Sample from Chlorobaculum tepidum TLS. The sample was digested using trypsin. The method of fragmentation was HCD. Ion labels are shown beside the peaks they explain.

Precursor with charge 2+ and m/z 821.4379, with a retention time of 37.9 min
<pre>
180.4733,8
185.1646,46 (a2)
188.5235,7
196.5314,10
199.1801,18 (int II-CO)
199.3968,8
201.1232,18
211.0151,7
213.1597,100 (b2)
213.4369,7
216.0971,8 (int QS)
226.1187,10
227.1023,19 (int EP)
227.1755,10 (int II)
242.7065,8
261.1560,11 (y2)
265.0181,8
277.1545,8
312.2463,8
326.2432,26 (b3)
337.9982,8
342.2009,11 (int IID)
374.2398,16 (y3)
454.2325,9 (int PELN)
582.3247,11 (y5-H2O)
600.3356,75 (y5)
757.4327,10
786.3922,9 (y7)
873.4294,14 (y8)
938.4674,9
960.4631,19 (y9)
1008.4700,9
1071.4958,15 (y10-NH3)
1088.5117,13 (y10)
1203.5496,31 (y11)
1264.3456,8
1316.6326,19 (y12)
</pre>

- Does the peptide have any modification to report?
  No, nothing to report.

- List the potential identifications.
  1) LVIIDQSSGEPELNK - secure

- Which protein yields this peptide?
  Helicase HerA central domain-containing protein (CT1915, Q8KB74), residues 545 to 559.